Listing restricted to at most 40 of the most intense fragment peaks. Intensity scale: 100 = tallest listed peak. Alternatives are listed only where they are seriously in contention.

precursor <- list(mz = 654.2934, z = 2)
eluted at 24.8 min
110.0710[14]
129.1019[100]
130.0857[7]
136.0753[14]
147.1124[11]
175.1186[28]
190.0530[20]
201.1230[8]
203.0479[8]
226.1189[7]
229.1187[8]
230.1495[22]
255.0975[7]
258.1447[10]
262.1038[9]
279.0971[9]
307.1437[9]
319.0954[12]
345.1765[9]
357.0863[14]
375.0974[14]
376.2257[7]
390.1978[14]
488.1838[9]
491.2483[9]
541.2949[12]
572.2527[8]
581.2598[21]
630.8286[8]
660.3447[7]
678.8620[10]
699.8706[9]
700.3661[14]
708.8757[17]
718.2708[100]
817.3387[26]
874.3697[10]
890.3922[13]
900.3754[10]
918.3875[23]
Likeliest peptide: M[+15.9949]ES[-18.0106]GLSDVTKDQ, 0.10; else M[+15.9949]ESGLS[-18.0106]DVTKDQ, 0.10; else M[+15.9949]ESGLSD[-18.0106]VTKDQ, 0.05; else M[+15.9949]E[-18.0106]SGLSDVTKDQ, 0.05
Observed mass: 1306.572 Da
Peak annotations for the first candidate: 258.14: internal GLS | 262.10: y2 | 345.18: internal TKD | 390.20: y3 | 491.25: y4 | 572.25: b11-H2O(2+) | 581.26: b11(2+) | 718.27: b7 | 817.34: b8 | 890.39: a9 | 900.38: b9-H2O | 918.39: b9

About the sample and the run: Organism of origin: Homo sapiens. Recorded for this sample: strain: HEK293T; material: cells; genotype: control vector; treatment: control (empty vector); extract: anti-Flag immunoprecipitation. The digesting enzyme was trypsin. Setup: Orbitrap Fusion Lumos, HCD.